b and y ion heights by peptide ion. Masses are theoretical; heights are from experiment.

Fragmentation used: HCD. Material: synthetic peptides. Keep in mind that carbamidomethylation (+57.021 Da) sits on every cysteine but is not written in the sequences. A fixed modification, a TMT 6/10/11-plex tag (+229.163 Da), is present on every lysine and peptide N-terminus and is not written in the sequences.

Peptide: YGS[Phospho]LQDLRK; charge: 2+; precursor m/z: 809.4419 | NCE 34
> 376.276	34 (y1)
> 393.234	20 (b1)
> 450.255	13 (b2)
> 501.319	5 (y6++)
> 532.377	4 (y2)
> 645.461	100 (y3)
> 888.546	3 (y5)
> 973.423	4 (b6)
> 1001.630	6 (y6)

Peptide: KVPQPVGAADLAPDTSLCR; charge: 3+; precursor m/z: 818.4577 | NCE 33
> 175.119	5 (y1)
> 294.218	5 (b1++)
> 335.150	1 (y2)
> 343.752	24 (b2++)
> 392.278	5 (b3++)
> 424.700	11 (y7++)
> 448.234	2 (y3)
> 456.308	100 (b4++)
> 460.219	2 (y8++)
> 504.834	17 (b5++)
> 535.266	2 (y4)
> 554.368	61 (b6++)
> 582.879	32 (b7++)
> 587.428	10 (b1)
> 618.397	41 (b8++)
> 636.313	35 (y5)
> 653.916	26 (b9++)
> 686.497	18 (b2)
> 711.429	90 (b10++)
> 751.340	3 (y6)
> 767.971	39 (b11++)
> 771.883	9 (y15++)
> 803.490	49 (b12++)
> 848.393	54 (y7)
> 884.438	2 (y17++)
> 909.530	6 (b14++)
> 911.608	18 (b4)
> 919.430	23 (y8)
> 1032.514	18 (y9)
> 1107.729	2 (b6)
> 1147.541	11 (y10)
> 1218.578	9 (y11)
> 1289.615	4 (y12)
> 1346.637	17 (y13)
> 1421.852	1 (b10)
> 1445.705	2 (y14)
> 1542.758	6 (y15)
> 1767.869	1 (y17)

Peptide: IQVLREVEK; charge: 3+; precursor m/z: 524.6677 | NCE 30
> 343.254	25 (b1)
> 376.276	75 (y1)
> 420.287	100 (b5++)
> 471.313	50 (b2)
> 484.808	50 (b6++)
> 505.318	100 (y2)
> 570.381	100 (b3)
> 598.864	50 (b8++)
> 604.387	50 (y3)
> 615.374	75 (y8++)
> 683.465	25 (b4)
> 733.429	75 (y4)

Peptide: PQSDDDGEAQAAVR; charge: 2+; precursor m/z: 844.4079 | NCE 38
> 175.119	80 (y1)
> 274.187	9 (y2)
> 327.223	3 (b1)
> 345.224	10 (y3)
> 416.262	14 (y4)
> 455.282	35 (b2)
> 542.314	10 (b3)
> 544.320	7 (y5)
> 615.357	41 (y6)
> 657.341	33 (b4)
> 744.400	3 (y7)
> 772.367	30 (b5)
> 801.421	100 (y8)
> 887.394	46 (b6)
> 916.448	35 (y9)
> 944.416	13 (b7)
> 1031.475	27 (y10)
> 1073.458	26 (b8)
> 1144.496	15 (b9)
> 1146.502	5 (y11)
> 1233.534	12 (y12)
> 1272.554	8 (b10)
> 1343.591	8 (b11)
> 1361.593	3 (y13)
> 1414.628	5 (b12)
> 1513.697	8 (b13)

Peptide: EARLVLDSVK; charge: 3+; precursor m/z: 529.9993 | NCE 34
> 293.679	8 (b3++)
> 350.221	3 (b4++)
> 359.213	5 (b1)
> 376.276	17 (y1)
> 399.755	5 (b5++)
> 430.250	1 (b2)
> 456.297	6 (b6++)
> 475.344	7 (y2)
> 513.811	100 (b7++)
> 557.327	5 (b8++)
> 562.376	46 (y3)
> 606.861	3 (b9++)
> 615.393	11 (y9++)
> 677.403	13 (y4)
> 790.487	5 (y5)
> 889.556	1 (y6)
> 1002.640	1 (y7)

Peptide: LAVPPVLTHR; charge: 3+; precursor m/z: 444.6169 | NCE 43
> 175.119	21 (y1)
> 312.178	6 (y2)
> 343.254	37 (b1)
> 361.719	2 (y6++)
> 413.226	11 (y3)
> 414.291	100 (b2)
> 513.360	78 (b3)
> 526.310	20 (y4)
> 625.378	10 (y5)
> 722.431	18 (y6)
> 819.484	1 (y7)

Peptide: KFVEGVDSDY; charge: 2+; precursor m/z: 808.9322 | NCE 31
> 182.081	5 (y1)
> 297.108	6 (y2)
> 384.140	1 (y3)
> 510.318	28 (b5++)
> 559.852	20 (b6++)
> 587.428	9 (b1)
> 617.366	100 (b7++)
> 660.882	17 (b8++)
> 718.395	91 (b9++)
> 734.497	7 (b2)
> 784.300	1 (y7)
> 833.565	7 (b3)
> 962.608	10 (b4)
> 1019.629	10 (b5)
> 1118.697	5 (b6)
> 1233.724	7 (b7)
> 1320.756	1 (b8)
> 1435.783	3 (b9)

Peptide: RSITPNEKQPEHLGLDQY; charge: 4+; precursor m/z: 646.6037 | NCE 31
> 182.081	21 (y1)
> 193.639	1 (b1++)
> 237.155	2 (b2++)
> 310.140	8 (y2)
> 344.221	4 (b4++)
> 425.167	3 (y3)
> 449.769	2 (b6++)
> 462.282	8 (b8+++)
> 504.968	36 (b9+++)
> 514.290	6 (b7++)
> 537.319	2 (b10+++)
> 580.333	67 (b11+++)
> 626.020	100 (b12+++)
> 663.714	25 (b13+++)
> 682.721	39 (b14+++)
> 687.435	2 (b4)
> 692.919	6 (b8++)
> 708.356	2 (y6)
> 720.416	13 (b15+++)
> 756.949	11 (b9++)
> 758.758	68 (b16+++)
> 801.445	14 (b17+++)
> 845.415	2 (y7)
> 869.996	14 (b11++)
> 938.526	3 (b12++)
> 1071.510	1 (y9)

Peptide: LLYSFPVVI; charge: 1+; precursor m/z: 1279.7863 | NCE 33
> 231.170	8 (y2)
> 343.254	46 (b1)
> 456.338	67 (b2)
> 619.402	54 (b3)
> 706.434	100 (b4)
> 853.502	64 (b5)
> 950.555	15 (b6)
> 1049.623	27 (b7)
> 1148.692	12 (b8)

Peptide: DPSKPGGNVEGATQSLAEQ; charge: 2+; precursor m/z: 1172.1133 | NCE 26
> 345.197	89 (b1)
> 529.282	5 (b3)
> 547.272	2 (y5)
> 655.877	3 (b9++)
> 675.331	3 (y6)
> 720.398	12 (b10++)
> 748.909	3 (b11++)
> 776.378	3 (y7)
> 784.428	10 (b12++)
> 834.951	15 (b13++)
> 886.540	41 (b4)
> 898.981	42 (b14++)
> 904.437	3 (y9)
> 907.976	2 (y16++)
> 942.497	55 (b15++)
> 999.039	84 (b16++)
> 1000.018	13 (y18++)
> 1034.557	93 (b17++)
> 1040.614	2 (b6)
> 1099.079	100 (b18++)
> 1211.678	5 (b8)
> 1310.747	7 (b9)
> 1439.789	12 (b10)
> 1457.687	16 (y15)
> 1567.848	5 (b12)
> 1668.896	2 (b13)
> 1796.954	2 (b14)
> 1999.029	6 (y18)